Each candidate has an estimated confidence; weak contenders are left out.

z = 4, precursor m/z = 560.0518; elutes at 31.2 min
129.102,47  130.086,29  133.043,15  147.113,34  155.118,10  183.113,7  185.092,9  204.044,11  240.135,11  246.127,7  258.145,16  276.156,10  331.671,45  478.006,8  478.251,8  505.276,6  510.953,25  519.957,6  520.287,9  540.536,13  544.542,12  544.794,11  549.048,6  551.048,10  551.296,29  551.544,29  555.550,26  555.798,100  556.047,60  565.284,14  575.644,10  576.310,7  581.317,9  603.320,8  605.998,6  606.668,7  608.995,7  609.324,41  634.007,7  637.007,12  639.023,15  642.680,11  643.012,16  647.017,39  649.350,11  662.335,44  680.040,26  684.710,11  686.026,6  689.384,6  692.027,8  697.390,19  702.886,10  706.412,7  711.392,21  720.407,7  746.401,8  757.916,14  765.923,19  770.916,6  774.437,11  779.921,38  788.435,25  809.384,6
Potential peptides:
#1 [+57.0215]-QHVRPAPPRLQTHPSTTEK, less likely, 35%
#2 QH[+57.0215]VRPAPPRLQTHPSTTEK, less likely, 20%
#3 QHVRPAPPRLQTH[+57.0215]PSTTEK, less likely, 20%
#4 something else, less likely, 25%
Too few site-determining ions to place the modification firmly.
Precursor neutral mass: 2236.178 Da
Peak assignments (best match):
| m/z | ion |
|---|---|
| 129.102 | y1-H2O+ |
| 130.086 | y1-NH3+ |
| 147.113 | y1+ |
| 185.092 | internal-PS |
| 258.145 | y2-H2O+ |
| 276.156 | y2+ |
| 331.671 | y6++ |
| 478.251 | y4+ |
| 555.550 | parent-H2O++++ |
| 555.798 | parent-NH3++++ |
| 556.047 | parent-NH3++++ 13C |
| 565.284 | y5+ |
| 605.998 | y16+++ |
| 639.023 | y17+++ |
| 649.350 | y11++ |
| 662.335 | y6+ |
| 684.710 | y18+++ |
| 711.392 | b12-NH3++ |
| 746.401 | b6+ |
| 779.921 | b13-NH3++ |
| 788.435 | b13++ |

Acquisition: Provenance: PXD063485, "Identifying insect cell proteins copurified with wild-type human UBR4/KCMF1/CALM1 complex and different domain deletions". Taxonomy: Trichoplusia ni. enzyme=trypsin. Recorded with HCD fragmentation (instrument: Orbitrap Exploris 480).